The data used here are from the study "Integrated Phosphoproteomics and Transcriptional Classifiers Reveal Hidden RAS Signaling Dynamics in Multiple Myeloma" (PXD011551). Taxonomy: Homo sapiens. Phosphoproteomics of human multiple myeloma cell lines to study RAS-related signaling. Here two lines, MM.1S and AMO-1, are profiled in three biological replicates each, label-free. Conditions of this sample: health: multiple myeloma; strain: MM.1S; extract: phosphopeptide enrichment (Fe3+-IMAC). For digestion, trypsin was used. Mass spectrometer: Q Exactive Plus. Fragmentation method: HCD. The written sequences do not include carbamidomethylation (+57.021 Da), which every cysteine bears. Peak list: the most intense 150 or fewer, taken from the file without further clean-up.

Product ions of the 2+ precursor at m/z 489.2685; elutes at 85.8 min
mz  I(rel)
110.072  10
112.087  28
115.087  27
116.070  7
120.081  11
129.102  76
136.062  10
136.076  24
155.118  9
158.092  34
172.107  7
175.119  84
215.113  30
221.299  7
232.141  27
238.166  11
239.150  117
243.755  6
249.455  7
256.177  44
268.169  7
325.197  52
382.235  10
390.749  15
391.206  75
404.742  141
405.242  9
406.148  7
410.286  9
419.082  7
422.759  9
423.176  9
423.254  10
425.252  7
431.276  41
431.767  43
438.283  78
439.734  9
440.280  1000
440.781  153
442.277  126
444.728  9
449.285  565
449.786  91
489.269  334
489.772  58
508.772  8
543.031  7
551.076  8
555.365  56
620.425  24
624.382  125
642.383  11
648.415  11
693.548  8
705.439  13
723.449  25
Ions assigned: y1 +R (175.12) | y2 +G (232.14) | y4 +PL (442.28) | y5 +L (555.37) | y7^2 +RS[+79.9663] (439.73) | b2 +VR (256.18) | b3 +S[+79.9663] (423.18) | y1-NH3 (158.09) | y2-NH3 (215.11) | y4-NH3 (425.25) | y6-H3PO4 (624.38) | y7-H3PO4^2 (390.75) | b2-H2O (238.17) | b2-NH3 (239.15) | b3-H3PO4 (325.20) | b3-NH3 (406.15) | b4-H3PO4 (438.28) | b5-H3PO4^2 (268.17) | b6-H3PO4 (648.42) | b7-H3PO4 (705.44) | prec-H3PO4^2 (440.28) | prec^2 (489.27) | immonium R-NH3 (112.09) | prec-H3PO4^2 M+1 (440.78) | prec^2 M+1 (489.77)
Suggested sequence: VRS[+79.9663]LPLGR
Confidence: very high, 99%
PTMs: phosphorylation on S3
Precursor mass error: +0.5 ppm
Explained intensity: 65%
Bond coverage: 6 of 7
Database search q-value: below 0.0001
From protein: Innate immunity activator protein (INAVA, Q3KP66)
Protein positions: 614-621
Residues whose order the peaks leave open: P5-L6